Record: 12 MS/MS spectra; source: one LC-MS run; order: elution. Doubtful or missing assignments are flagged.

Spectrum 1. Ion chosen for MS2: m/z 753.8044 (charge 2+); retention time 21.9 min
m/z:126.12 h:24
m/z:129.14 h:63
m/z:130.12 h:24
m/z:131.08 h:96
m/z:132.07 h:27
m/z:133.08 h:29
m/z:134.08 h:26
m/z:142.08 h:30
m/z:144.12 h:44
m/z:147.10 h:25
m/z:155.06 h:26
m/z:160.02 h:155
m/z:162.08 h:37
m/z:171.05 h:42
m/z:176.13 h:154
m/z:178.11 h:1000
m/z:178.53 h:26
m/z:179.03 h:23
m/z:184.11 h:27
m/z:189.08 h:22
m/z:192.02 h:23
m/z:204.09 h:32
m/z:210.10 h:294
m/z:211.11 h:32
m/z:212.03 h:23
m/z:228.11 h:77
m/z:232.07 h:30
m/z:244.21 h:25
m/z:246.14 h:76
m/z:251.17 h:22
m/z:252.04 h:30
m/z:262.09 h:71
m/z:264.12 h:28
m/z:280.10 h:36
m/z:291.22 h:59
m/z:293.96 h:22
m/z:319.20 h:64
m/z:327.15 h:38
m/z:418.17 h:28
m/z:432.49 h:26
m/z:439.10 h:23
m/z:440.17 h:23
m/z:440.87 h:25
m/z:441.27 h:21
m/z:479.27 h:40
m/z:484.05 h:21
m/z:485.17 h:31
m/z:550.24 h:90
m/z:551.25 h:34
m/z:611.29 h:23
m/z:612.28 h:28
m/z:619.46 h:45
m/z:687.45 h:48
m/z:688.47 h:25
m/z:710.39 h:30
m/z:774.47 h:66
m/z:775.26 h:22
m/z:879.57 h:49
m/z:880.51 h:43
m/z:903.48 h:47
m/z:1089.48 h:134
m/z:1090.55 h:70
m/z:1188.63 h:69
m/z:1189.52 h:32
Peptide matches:
1. (cam)-TC(cam)VADESHAGC(cam)DK: very likely
Modifications: carbamidomethylation on the N-terminus, carbamidomethylation on C2 and carbamidomethylation on C11
Elemental formula: C57H91N19O25S2
Backbone bonds with an ion: 9 of 12
Neutral mass: 1505.594 Da
Marked peaks:
y10: 1089.48
a1: 131.08
y5: 550.24
y2: 262.09
y10 iso1: 1090.55
y11: 1188.63
y7: 774.47
b2: 319.20
y1-H2O: 129.14
a2: 291.22
y6: 687.45
y8: 903.48
y4: 479.27
y5 iso1: 551.25
y11 iso1: 1189.52
b3: 418.17
y1: 147.10
y6 iso1: 688.47
y2-H2O: 244.21

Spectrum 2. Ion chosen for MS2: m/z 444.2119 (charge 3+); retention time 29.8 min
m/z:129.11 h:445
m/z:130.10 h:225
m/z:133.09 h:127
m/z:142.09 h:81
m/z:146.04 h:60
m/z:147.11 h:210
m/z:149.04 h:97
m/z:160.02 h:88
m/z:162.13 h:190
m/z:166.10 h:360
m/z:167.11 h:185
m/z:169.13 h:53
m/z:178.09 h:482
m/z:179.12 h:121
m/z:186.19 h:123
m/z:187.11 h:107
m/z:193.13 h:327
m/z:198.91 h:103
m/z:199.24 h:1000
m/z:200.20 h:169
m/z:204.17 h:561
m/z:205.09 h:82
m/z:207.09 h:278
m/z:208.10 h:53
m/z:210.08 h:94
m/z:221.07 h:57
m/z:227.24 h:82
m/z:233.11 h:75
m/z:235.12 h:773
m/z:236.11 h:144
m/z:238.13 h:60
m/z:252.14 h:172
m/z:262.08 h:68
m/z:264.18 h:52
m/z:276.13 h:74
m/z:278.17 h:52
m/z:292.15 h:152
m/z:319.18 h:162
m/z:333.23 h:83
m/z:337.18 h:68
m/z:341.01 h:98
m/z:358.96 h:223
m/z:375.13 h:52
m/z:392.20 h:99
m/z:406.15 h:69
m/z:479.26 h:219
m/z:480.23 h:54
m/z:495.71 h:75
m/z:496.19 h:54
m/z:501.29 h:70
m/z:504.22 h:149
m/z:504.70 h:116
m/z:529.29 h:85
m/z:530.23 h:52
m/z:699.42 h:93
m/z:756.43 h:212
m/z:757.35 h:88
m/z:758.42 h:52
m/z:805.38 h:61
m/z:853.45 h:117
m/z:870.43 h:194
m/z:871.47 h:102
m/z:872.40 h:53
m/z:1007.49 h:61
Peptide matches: none found
Neutral mass: 1329.614 Da

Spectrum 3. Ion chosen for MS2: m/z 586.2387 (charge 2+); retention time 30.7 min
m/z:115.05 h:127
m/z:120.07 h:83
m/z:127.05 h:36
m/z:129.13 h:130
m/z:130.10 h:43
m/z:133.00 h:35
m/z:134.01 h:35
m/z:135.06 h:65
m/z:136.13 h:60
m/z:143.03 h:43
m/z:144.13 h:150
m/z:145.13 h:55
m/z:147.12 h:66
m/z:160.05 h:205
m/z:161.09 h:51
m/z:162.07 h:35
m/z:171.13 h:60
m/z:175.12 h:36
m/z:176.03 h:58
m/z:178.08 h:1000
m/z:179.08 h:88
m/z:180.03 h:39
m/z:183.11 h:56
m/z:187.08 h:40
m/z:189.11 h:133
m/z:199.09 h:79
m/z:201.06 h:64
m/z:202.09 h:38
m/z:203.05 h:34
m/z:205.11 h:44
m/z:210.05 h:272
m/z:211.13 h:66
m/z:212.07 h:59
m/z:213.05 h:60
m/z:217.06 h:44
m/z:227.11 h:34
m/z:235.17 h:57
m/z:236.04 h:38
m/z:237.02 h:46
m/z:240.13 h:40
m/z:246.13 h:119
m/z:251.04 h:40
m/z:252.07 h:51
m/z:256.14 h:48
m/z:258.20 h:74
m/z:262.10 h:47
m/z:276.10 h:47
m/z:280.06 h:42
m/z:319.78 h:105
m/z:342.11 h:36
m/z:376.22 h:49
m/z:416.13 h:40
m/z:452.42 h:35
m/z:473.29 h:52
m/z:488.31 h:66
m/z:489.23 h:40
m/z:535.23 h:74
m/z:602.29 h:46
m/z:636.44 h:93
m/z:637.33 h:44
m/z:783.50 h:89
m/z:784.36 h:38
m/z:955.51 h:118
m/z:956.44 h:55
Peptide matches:
1. DTGDFTC(cam)EAR: very likely
Modifications: carbamidomethylation on C7
Elemental formula: C46H70N14O20S
Backbone bonds with an ion: 5 of 9
Neutral mass: 1170.463 Da
Marked peaks:
a2: 189.11
y2 or a3: 246.13
y8: 955.51
y5: 636.44
y6: 783.50
imm(F): 120.07
b2-H2O: 199.09
y4: 535.23
y8 iso1: 956.44
b3-H2O: 256.14
b2: 217.06
y6 iso1: 784.36
y1: 175.12

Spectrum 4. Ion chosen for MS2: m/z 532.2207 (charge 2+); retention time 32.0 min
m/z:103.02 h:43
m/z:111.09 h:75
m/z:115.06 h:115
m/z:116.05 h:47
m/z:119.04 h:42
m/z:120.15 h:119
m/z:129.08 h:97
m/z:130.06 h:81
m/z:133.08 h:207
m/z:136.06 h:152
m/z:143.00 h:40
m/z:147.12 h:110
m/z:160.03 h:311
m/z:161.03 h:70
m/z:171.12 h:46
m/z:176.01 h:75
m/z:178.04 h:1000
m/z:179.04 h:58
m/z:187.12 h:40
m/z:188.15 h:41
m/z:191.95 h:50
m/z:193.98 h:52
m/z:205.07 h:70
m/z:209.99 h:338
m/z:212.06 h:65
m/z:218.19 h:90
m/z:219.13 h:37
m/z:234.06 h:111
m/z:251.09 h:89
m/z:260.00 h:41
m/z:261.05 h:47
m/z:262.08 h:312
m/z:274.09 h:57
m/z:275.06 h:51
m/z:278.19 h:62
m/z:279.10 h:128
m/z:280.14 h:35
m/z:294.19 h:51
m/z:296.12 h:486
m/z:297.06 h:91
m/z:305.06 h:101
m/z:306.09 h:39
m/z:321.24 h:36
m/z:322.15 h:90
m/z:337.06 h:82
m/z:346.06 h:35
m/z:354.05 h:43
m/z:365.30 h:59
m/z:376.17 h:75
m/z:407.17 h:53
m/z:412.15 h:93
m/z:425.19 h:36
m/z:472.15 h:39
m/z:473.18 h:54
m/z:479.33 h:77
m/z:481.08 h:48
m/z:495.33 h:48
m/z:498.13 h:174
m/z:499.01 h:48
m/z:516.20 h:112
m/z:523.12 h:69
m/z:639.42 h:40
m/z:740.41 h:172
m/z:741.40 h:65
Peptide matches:
1. C(cam)YTC(cam)NFAK: very likely
Modifications: carbamidomethylation on C1 and carbamidomethylation on C4
Elemental formula: C45H66N12O14S2
Backbone bonds with an ion: 6 of 7
Neutral mass: 1062.427 Da
Marked peaks:
a2: 296.12
a1: 133.08
y6: 740.41
imm(Y): 136.06
imm(F): 120.15
y1: 147.12
y1-H2O: 129.08
y2: 218.19
y4: 479.33
y6 iso1: 741.40
y3: 365.30
b3-H2O: 407.17
y5: 639.42
b3: 425.19

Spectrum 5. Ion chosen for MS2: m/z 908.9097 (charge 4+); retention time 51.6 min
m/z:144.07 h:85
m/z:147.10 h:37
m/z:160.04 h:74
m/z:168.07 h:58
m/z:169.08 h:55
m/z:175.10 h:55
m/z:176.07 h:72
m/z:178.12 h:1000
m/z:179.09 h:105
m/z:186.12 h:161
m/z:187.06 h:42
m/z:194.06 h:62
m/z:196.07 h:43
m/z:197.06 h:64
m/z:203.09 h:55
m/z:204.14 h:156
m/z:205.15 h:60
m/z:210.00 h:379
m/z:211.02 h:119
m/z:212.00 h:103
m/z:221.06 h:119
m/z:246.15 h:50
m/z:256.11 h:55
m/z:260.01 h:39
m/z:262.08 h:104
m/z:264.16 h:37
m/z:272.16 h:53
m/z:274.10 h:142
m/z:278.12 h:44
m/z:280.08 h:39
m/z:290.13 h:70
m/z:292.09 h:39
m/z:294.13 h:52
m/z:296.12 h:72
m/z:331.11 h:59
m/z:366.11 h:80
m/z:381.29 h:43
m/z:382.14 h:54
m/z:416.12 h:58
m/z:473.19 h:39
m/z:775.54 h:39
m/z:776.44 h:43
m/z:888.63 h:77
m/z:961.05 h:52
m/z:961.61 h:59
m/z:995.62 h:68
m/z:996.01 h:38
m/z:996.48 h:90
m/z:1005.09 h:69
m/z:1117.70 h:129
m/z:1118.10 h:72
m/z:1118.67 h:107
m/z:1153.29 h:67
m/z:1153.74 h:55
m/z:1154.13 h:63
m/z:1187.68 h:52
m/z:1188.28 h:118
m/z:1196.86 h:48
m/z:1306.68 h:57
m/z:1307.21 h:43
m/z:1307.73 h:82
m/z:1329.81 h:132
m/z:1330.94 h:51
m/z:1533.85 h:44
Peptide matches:
1. AGYLEEEEYIEEEEYLGKEGYLEEEEYLGK: long shot
Neutral mass: 3631.610 Da
Marked peaks:
y2-H2O: 186.12
y2: 204.14
b3-H2O: 274.10
y11: 1329.81
y29^3+: 1188.28
y8: 996.48
b16^2+: 995.62
y11 iso1: 1330.94
b3: 292.09
y1: 147.10
a3: 264.16

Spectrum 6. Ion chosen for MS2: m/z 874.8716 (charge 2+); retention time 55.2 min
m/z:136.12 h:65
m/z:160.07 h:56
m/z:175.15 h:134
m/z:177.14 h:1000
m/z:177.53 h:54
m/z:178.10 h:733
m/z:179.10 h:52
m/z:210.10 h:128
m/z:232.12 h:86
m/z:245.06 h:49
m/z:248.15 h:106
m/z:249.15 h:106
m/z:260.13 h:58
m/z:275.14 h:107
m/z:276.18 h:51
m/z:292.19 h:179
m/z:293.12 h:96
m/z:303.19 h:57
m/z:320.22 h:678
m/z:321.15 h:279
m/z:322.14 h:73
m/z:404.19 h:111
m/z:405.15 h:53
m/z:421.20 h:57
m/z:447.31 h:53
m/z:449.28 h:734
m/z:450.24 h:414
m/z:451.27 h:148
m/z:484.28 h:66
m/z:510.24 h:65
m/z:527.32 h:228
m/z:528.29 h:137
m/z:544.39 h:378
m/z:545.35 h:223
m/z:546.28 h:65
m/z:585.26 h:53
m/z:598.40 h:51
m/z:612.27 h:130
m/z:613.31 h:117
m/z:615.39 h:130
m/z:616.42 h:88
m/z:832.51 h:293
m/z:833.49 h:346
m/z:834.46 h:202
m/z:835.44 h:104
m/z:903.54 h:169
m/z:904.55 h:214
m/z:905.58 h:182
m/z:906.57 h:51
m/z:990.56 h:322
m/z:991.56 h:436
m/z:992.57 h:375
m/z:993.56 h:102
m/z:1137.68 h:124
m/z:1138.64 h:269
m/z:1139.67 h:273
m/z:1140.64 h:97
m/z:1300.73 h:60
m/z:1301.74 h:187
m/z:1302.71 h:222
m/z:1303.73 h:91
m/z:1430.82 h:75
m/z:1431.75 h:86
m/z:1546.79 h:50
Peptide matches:
1. (cam)-FDEYFSAGC(cam)APGSQR: likely
Neutral mass: 1747.729 Da
Marked peaks:
a1: 177.14
b3: 449.28
b2: 320.22
y5: 544.39
y10: 990.56
y8: 832.51
y5-NH3: 527.32
b11: 1302.71
a2: 292.19
y9: 903.54
y1: 175.15
b4: 612.27
y6: 615.39
y11: 1137.68
b11 iso1: 1303.73
imm(Y): 136.12
y12: 1300.73
a3: 421.20
y2: 303.19
y4: 447.31
y6-NH3: 598.40
a14: 1546.79

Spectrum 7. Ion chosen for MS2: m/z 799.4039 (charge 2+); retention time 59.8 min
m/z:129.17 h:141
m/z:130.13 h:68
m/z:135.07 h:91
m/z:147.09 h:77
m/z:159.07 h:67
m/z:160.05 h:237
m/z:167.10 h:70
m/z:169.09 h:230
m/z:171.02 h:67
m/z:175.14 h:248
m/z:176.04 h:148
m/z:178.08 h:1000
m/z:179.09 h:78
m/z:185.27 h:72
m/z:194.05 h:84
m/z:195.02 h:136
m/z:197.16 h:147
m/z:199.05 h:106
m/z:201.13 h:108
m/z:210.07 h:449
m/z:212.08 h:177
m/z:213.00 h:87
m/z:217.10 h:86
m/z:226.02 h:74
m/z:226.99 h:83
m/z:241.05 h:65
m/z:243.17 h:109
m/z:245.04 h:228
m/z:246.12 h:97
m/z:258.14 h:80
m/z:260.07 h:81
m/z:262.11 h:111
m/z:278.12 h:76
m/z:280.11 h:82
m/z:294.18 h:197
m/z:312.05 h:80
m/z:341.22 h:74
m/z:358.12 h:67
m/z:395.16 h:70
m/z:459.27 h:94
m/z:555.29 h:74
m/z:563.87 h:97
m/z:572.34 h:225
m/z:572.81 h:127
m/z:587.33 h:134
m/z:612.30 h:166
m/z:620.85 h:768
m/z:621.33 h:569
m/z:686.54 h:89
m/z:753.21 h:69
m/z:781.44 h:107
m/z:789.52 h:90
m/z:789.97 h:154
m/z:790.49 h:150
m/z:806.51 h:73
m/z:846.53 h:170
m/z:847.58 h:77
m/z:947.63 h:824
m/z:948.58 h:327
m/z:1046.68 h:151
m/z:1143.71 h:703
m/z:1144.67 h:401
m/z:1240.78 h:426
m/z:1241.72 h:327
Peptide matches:
1. EDIPPVTC(cam)VQNGLR: near certain
Modifications: carbamidomethylation on C8
Elemental formula: C67H112N20O23S
Backbone bonds with an ion: 10 of 13
Neutral mass: 1596.793 Da
Marked peaks:
y8: 947.63
y11^2+: 620.85
y10: 1143.71
y11: 1240.78
y10 iso1: 1144.67
y8 iso1: 948.58
y11 iso1: 1241.72
y1: 175.14
b2: 245.04
y10^2+: 572.34
y7: 846.53
y9: 1046.68
parent-H2O^2+: 790.49
y5: 587.33
y4: 459.27
y6: 686.54
a2: 217.10
y7 iso1: 847.58
b3-NH3: 341.22
b3: 358.12

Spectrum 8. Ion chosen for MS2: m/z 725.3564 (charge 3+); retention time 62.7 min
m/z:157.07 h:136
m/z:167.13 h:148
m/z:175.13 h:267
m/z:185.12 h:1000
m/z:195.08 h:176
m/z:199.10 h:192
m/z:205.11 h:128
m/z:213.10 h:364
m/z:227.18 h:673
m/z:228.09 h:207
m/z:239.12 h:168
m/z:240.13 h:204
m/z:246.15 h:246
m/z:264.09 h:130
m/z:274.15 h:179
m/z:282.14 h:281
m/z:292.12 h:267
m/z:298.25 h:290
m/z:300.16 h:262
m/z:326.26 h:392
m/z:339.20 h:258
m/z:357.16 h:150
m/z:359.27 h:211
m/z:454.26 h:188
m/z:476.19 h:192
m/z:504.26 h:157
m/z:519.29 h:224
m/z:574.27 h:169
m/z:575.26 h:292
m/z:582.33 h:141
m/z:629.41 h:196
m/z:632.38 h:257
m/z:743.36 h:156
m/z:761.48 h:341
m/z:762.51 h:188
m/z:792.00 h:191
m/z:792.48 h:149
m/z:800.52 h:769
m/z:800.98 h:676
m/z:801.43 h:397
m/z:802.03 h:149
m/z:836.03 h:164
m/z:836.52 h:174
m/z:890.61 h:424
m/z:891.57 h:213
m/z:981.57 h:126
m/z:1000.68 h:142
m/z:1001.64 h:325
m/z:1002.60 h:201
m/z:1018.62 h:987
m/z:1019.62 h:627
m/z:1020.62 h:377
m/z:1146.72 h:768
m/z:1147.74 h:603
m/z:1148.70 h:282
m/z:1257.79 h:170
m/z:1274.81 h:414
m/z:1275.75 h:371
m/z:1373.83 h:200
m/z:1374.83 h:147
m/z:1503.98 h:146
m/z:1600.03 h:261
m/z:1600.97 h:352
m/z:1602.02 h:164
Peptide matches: not identified
Neutral mass: 2173.047 Da

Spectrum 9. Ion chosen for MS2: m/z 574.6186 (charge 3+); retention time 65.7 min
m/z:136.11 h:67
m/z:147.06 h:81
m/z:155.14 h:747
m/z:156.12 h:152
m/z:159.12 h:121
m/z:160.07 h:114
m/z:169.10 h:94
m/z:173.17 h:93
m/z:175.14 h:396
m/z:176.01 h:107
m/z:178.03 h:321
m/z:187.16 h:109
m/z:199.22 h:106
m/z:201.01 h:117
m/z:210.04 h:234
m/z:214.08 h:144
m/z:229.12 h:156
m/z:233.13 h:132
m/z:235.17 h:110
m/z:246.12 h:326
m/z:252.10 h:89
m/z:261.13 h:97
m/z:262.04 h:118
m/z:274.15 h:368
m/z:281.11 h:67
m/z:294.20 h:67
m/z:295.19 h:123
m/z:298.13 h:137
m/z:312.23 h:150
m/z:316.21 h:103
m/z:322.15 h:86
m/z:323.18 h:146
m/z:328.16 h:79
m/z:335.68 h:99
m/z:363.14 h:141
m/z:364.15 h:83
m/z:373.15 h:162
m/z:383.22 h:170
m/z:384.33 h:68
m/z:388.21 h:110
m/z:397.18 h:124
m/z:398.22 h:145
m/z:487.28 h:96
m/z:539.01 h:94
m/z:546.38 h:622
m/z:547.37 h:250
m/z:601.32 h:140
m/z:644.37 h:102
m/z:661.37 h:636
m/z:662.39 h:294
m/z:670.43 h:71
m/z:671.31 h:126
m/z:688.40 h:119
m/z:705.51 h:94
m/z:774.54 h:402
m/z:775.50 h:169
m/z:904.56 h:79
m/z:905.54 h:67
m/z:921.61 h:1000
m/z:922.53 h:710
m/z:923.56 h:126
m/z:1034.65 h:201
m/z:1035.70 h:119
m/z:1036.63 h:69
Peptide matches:
1. (carb)-VMVNNSIFLDYAHR: very likely
Modifications: carbamylation on the N-terminus
Elemental formula: C76H116N22O22S
Backbone bonds with an ion: 11 of 13
Neutral mass: 1720.834 Da
Marked peaks:
y7: 921.61
y7 iso1: 922.53
y5: 661.37
y4: 546.38
y6 or b13^2+: 774.54
y1: 175.14
b2: 274.15
a2: 246.12
y5 iso1: 662.39
y4 iso1: 547.37
y8: 1034.65
y3: 383.22
b3: 373.15
y2: 312.23
b5: 601.32
b6-NH3: 671.31
y2-NH3: 295.19
b6: 688.40
y8 iso1: 1035.70
y5-NH3: 644.37
b4: 487.28
y7-NH3: 904.56
imm(Y): 136.11
y2-H2O: 294.20

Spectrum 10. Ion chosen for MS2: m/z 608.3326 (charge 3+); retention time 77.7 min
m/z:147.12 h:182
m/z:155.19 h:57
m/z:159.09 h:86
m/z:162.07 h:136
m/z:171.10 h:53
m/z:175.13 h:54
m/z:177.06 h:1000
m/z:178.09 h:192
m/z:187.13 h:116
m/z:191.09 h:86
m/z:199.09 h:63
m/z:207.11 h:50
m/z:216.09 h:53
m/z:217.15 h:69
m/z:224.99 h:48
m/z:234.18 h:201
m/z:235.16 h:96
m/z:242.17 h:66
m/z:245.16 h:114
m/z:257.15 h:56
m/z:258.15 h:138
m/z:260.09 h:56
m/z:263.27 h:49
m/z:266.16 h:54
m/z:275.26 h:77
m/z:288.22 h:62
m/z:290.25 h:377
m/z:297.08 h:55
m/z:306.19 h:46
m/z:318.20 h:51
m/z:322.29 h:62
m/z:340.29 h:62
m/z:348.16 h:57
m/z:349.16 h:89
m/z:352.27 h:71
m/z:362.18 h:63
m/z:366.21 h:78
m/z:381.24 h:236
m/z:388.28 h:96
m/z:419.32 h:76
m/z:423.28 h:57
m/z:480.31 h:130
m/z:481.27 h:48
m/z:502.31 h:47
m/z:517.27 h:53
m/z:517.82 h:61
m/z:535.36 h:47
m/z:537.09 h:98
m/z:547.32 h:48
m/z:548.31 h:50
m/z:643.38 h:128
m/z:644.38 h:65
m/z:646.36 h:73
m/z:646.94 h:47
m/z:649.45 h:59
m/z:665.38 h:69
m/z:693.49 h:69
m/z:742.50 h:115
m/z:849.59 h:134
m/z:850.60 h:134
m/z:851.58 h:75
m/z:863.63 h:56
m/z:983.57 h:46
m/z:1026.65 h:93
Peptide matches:
1. (cam)-FLTIHQGQVVYVFSK: likely
Neutral mass: 1821.976 Da
Marked peaks:
a1: 177.06
a2: 290.25
y3: 381.24
y2: 234.18
y1: 147.12
y4: 480.31
y5: 643.38
y6: 742.50
y9: 1026.65
y3^2+: 191.09
b3: 419.32
y11^2+: 646.36
y2-NH3: 217.15
y5 iso1: 644.38
b2: 318.20
y4 iso1: 481.27

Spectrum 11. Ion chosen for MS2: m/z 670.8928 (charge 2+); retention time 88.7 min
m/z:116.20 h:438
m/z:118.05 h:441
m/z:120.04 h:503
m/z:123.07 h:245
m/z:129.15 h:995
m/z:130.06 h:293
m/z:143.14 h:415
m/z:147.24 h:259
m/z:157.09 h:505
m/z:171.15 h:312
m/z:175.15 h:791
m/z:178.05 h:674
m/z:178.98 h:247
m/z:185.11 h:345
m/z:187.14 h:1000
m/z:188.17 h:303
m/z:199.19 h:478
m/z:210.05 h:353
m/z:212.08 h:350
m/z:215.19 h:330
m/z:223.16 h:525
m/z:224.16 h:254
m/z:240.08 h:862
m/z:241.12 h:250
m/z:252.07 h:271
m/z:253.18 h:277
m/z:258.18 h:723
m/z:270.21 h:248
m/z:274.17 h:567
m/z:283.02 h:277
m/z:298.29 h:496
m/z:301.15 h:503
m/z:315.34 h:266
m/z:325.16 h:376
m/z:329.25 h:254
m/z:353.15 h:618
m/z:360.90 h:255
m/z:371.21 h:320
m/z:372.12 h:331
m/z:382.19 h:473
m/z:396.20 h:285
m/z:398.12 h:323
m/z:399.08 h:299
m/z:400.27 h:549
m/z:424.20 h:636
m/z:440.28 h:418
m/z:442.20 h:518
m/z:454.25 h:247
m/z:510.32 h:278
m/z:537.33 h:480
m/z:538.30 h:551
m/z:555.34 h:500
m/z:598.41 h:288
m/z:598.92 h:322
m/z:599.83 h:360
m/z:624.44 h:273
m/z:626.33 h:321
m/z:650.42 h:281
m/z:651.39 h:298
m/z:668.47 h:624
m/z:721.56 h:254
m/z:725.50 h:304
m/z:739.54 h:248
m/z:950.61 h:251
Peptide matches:
1. EQLALIAGTAVVGV: near certain
Modifications: none
Elemental formula: C60H105N15O19
Backbone bonds with an ion: 9 of 13
Neutral mass: 1339.771 Da
Marked peaks:
b2-H2O: 240.08
y2: 175.15
b2: 258.18
b4-H2O: 424.20
b6: 668.47
y3: 274.17
b5-NH3: 538.30
b4: 442.20
y2-H2O: 157.09
b5: 555.34
b5-H2O: 537.33
y1: 118.05
b3: 371.21
b6-NH3: 651.39
b6-H2O: 650.42
b10-H2O: 950.61
b7: 739.54

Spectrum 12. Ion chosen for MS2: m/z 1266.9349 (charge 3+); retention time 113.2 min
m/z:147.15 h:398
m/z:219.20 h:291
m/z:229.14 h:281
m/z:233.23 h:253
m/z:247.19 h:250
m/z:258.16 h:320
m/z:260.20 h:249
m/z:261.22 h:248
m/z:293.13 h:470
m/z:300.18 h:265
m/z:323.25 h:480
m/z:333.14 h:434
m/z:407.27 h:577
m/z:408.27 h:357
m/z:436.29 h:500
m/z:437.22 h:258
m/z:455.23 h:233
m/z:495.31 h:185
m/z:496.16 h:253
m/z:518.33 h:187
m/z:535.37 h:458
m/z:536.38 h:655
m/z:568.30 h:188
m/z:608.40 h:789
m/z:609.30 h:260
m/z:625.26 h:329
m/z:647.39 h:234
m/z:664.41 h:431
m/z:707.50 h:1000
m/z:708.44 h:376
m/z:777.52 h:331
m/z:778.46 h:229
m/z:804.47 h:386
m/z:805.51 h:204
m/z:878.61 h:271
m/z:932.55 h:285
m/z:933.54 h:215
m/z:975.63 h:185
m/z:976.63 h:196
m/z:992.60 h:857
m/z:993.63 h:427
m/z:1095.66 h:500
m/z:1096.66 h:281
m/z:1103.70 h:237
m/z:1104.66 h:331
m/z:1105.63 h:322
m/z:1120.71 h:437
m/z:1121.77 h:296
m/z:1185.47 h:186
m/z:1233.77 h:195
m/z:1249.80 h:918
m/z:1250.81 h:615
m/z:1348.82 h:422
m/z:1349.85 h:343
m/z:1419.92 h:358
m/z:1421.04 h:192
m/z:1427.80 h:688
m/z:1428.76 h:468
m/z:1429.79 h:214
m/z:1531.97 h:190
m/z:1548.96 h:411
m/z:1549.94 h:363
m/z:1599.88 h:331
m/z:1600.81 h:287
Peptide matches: no peptide assigned
Neutral mass: 3797.783 Da

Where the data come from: Proteolysis was carried out with trypsin. Peptides were fragmented with HCD. Fragment m/z values are accurate only to about 0.5.